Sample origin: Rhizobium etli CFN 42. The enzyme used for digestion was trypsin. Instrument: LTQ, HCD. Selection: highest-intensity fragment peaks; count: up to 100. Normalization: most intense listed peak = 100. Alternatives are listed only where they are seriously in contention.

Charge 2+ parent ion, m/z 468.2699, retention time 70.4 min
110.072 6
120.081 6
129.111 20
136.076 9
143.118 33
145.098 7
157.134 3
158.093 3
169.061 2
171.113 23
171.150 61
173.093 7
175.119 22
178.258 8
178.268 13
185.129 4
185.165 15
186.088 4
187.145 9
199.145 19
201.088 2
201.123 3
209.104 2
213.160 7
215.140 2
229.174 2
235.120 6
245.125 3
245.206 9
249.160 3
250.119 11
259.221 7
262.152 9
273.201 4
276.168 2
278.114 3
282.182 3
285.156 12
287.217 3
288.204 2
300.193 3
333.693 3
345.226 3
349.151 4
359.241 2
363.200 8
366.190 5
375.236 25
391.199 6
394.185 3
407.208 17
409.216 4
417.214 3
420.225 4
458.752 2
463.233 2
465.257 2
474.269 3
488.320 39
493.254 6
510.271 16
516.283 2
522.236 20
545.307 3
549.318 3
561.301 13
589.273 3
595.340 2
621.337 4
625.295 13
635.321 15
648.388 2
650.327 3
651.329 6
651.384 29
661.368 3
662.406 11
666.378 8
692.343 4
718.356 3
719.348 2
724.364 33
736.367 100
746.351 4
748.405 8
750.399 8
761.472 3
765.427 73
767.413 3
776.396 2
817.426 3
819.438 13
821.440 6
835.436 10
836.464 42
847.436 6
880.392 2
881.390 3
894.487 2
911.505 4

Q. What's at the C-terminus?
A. Arginine, R.

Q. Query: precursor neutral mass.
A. That works out to 934.525 Da: (m/z − 1.00728) × 2.

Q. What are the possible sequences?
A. VANYLISR (confidence 99%)

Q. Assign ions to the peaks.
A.
136.076 imm Y
143.118 a2
158.093 y1-NH3
171.113 b2
175.119 y1
245.125 y2-NH3
262.152 y2
285.156 b3
349.151 internal ANY
375.236 y3
391.199 internal NYL
488.320 y4
561.301 b5
651.384 y5
748.405 y6-NH3
765.427 y6
819.438 y7-NH3
836.464 y7
Looks chimeric with: VVTLDTMR, charge 2, m/z 467.76; its peaks: b2 199.145, b3 300.193, y3 407.208, y4 522.236, y5 635.321, y6 736.367, y7 835.436